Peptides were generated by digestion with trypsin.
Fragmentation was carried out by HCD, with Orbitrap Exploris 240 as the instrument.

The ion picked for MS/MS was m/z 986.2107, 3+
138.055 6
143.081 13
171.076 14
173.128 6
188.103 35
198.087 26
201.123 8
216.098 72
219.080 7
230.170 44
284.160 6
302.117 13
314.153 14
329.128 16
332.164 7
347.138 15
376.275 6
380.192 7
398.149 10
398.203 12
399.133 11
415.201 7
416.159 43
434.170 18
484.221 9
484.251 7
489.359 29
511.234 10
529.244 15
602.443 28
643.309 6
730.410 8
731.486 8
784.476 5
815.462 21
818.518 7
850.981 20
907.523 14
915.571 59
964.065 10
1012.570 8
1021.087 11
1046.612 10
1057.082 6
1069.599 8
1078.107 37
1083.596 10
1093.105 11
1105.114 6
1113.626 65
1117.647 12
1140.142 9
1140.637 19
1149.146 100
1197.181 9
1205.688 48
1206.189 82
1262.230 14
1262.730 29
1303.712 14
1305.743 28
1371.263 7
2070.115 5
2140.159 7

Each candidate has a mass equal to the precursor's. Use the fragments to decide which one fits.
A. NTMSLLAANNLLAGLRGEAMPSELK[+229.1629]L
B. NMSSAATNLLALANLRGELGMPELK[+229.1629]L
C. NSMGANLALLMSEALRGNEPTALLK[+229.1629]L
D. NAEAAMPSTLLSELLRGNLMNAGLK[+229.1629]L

A (NTMSLLAANNLLAGLRGEAMPSELK[+229.1629]L). The matched b and y ions number 24 for A, 3 for B, 2 for C and 2 for D.

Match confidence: confident, 99%
Ion assignments:
m/z 143.081: int AA
m/z 173.128: int SL-CO
m/z 188.103: a_2
m/z 198.087: b_2-H2O
m/z 201.123: int SL
m/z 216.098: b_2
m/z 219.080: int MS
m/z 230.170: whole tag
m/z 314.153: int MSL-H2O
m/z 329.128: b_3-H2O
m/z 332.164: int MSL
m/z 347.138: b_3
m/z 416.159: b_4-H2O
m/z 434.170: b_4
m/z 489.359: y_2
m/z 529.244: b_5-H2O
m/z 602.443: y_3
m/z 643.309: b_6-NH3
m/z 730.410: y_11 2+
m/z 731.486: y_4
m/z 784.476: int PSELK[+229.1629]
m/z 815.462: y_13 2+
m/z 818.518: y_5
m/z 850.981: y_14 2+
m/z 907.523: y_15 2+
m/z 915.571: y_6
m/z 964.065: y_16 2+
m/z 1012.570: y_17-NH3 2+
m/z 1021.087: y_17 2+
m/z 1046.612: y_7
m/z 1069.599: y_18-NH3 2+
m/z 1078.107: y_18 2+
m/z 1105.114: y_19-NH3 2+
m/z 1113.626: y_19 2+
m/z 1117.647: y_8
m/z 1140.142: y_20-H2O 2+
m/z 1140.637: y_20-NH3 2+
m/z 1149.146: y_20 2+
m/z 1197.181: y_21-NH3 2+
m/z 1205.688: y_21 2+
m/z 1206.189: y_21 2+ M+1
m/z 1262.230: y_22 2+
m/z 1262.730: y_22 2+ M+1
m/z 1303.712: y_10
m/z 1305.743: y_23 2+
m/z 1371.263: y_24 2+